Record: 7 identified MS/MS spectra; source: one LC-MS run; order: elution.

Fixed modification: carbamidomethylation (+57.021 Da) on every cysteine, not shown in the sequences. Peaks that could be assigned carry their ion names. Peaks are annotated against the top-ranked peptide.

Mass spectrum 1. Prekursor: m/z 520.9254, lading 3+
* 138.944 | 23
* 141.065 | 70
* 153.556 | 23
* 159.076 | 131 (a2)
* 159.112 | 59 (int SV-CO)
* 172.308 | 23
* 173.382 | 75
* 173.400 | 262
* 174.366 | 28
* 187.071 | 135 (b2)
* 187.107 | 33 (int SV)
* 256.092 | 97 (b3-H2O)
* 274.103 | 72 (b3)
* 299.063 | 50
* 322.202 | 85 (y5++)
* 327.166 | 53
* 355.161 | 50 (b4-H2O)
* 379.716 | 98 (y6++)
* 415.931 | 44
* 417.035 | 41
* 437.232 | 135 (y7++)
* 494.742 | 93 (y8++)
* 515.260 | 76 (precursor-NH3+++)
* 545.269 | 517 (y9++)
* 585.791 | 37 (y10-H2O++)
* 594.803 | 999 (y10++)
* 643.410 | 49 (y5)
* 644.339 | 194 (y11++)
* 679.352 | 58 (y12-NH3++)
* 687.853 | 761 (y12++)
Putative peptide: GESVVTDDDAQLRR
Conf.: confident
Calculated monoisotopic mass: 1559.7540 Da; Intensity explained: 84%; Cleavages seen: 8 of 13; Order not shown by the fragments: G1-E2, A10-R14

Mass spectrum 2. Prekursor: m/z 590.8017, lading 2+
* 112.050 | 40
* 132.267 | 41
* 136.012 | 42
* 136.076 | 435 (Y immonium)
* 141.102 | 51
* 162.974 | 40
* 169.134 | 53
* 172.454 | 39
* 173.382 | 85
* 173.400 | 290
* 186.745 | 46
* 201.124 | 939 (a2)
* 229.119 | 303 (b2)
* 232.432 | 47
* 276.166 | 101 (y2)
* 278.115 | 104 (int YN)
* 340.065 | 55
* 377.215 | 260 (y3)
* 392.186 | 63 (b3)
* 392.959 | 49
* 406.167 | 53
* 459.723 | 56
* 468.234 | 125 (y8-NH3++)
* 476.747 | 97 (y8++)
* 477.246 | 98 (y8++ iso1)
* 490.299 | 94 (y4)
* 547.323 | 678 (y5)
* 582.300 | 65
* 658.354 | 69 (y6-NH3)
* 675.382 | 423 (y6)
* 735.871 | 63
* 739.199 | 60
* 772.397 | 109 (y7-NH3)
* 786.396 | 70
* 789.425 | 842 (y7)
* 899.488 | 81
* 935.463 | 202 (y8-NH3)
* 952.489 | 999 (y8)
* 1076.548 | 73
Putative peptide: DIYNQGLTTR
Conf.: confident
Calculated monoisotopic mass: 1179.5884 Da; Intensity explained: 81%; Cleavages seen: 7 of 9; Order not shown by the fragments: D1-I2, T9-R10

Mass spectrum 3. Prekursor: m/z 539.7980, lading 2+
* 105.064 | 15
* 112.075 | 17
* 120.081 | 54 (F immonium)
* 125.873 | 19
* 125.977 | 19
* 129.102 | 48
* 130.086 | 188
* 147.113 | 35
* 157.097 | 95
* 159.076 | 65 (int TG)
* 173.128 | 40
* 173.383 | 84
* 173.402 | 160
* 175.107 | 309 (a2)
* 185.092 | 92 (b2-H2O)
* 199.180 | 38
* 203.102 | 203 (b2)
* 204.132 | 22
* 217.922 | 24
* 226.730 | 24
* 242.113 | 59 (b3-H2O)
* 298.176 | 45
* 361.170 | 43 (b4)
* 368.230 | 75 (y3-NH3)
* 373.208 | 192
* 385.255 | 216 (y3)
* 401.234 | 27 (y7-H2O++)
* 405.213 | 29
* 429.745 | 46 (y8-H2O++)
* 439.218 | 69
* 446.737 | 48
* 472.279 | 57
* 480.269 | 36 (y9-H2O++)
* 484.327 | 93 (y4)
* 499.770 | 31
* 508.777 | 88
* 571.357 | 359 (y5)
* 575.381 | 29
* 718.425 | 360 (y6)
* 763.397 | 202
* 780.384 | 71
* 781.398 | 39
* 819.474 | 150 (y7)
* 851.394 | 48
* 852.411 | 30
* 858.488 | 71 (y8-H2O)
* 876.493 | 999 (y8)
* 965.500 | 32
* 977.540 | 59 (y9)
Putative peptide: TTGTFSVPIR
Conf.: confident
Calculated monoisotopic mass: 1077.5819 Da; Intensity explained: 64%; Cleavages seen: 7 of 9; Order not shown by the fragments: P8-R10

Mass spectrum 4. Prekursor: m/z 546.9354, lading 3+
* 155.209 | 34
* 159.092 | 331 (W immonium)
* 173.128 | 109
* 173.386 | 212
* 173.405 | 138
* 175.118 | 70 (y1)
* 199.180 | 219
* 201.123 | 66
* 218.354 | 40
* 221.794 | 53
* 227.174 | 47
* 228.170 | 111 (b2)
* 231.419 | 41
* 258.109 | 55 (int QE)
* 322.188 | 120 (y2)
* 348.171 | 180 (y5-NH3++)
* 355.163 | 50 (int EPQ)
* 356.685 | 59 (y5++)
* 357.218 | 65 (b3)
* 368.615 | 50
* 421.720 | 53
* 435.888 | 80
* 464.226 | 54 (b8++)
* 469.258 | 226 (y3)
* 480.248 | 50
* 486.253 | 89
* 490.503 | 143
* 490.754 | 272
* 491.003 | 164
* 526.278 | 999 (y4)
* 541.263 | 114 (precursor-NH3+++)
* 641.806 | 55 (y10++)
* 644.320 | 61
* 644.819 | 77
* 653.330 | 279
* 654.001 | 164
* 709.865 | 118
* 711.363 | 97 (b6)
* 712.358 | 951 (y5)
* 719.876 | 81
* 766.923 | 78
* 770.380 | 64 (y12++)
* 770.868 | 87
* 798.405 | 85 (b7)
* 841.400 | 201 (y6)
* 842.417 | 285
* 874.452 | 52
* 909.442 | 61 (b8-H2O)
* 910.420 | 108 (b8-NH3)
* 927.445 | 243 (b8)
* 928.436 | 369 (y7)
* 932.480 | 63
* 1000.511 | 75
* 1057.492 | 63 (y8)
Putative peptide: VKEPQESEWGFFR
Conf.: confident
Calculated monoisotopic mass: 1637.7838 Da; Intensity explained: 59%; Cleavages seen: 11 of 12; Order not shown by the fragments: P4-Q5

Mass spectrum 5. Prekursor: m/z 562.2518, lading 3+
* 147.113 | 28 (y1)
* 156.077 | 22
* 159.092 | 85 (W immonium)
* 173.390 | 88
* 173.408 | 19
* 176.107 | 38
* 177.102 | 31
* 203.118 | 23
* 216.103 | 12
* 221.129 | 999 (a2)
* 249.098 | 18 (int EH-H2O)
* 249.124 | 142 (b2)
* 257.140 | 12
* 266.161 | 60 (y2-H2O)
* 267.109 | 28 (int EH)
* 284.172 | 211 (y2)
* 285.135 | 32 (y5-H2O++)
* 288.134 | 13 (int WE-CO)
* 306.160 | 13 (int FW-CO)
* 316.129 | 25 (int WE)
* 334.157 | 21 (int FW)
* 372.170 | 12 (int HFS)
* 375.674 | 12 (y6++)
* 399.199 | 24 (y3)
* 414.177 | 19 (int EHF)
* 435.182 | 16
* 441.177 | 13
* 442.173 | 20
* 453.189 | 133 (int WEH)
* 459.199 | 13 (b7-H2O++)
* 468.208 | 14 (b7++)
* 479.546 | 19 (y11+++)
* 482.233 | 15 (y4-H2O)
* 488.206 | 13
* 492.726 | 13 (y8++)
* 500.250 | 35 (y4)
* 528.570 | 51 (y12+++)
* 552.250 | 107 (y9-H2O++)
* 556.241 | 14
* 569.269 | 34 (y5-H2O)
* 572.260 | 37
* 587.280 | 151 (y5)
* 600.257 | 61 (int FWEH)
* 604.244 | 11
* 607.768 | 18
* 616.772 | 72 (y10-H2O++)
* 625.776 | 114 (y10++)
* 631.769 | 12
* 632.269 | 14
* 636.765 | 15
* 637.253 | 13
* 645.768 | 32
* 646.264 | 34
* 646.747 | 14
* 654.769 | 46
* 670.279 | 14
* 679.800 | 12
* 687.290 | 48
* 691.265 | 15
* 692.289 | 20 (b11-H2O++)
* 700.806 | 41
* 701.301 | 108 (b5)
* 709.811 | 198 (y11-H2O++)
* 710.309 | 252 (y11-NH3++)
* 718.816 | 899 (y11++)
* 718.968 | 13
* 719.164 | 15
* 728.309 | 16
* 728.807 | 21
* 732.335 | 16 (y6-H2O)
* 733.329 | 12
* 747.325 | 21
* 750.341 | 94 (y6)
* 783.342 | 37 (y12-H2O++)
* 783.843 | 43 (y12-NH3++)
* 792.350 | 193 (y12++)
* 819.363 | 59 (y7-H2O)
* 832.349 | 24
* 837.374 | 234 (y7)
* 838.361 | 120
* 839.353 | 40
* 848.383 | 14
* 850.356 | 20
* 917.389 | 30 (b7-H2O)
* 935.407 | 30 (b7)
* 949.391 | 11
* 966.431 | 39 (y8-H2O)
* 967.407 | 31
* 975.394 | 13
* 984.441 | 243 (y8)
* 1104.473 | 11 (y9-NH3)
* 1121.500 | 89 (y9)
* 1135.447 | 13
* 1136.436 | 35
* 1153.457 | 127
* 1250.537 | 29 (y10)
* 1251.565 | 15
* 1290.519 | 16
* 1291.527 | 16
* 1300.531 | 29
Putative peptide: TFWEHFSYSTDHK
Conf.: confident
Calculated monoisotopic mass: 1683.7318 Da; Intensity explained: 80%; Cleavages seen: 12 of 12; Order not shown by the fragments: none

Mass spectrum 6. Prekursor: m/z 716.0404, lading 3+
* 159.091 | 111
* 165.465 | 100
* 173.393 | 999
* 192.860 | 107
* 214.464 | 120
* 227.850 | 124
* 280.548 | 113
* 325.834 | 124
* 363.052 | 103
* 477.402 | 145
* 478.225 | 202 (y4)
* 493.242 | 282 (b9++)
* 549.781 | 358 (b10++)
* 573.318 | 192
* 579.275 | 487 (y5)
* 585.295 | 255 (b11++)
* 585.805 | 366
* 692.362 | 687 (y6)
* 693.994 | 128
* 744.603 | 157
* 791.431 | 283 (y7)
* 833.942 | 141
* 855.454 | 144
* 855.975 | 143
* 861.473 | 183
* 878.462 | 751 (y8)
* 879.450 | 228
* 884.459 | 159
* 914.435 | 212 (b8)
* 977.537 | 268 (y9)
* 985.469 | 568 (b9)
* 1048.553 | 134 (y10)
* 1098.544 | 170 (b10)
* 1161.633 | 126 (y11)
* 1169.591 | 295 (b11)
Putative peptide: KADEEMPIALAVSVLTSESR
Conf.: probable
Calculated monoisotopic mass: 2145.0987 Da; Intensity explained: 57%; Cleavages seen: 9 of 19; Order not shown by the fragments: K1-I8, S17-R20

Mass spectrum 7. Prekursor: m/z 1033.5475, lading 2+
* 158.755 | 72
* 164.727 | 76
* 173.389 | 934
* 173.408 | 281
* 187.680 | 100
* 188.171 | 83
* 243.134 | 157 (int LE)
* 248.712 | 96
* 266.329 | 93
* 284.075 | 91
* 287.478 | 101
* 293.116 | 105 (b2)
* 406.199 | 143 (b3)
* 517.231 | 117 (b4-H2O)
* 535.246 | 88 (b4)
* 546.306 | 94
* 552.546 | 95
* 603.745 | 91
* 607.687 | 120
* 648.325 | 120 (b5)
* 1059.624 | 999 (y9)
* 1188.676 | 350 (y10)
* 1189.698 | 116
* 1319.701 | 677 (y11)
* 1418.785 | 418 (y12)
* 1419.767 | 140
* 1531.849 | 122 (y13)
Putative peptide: EYLELVMEPELSVVLFR
Conf.: probable
Calculated monoisotopic mass: 2065.0806 Da; Intensity explained: 56%; Cleavages seen: 7 of 16; Order not shown by the fragments: E1-Y2, P9-R17

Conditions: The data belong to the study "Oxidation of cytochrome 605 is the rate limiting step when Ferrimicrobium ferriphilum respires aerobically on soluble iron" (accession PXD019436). The biological source of the sample is Ferrimicrobium acidiphilum DSM 19497. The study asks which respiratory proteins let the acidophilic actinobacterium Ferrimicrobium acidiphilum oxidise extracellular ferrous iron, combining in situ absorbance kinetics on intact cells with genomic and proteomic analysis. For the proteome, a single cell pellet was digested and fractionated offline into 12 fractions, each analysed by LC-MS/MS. Conditions of this sample: run type: fraction series; strain: DSM 19497; material: cells; fraction: basic reverse phase fraction 01. Proteins were cut into peptides with trypsin. Precursors were fragmented using HCD; instrument: Orbitrap Fusion.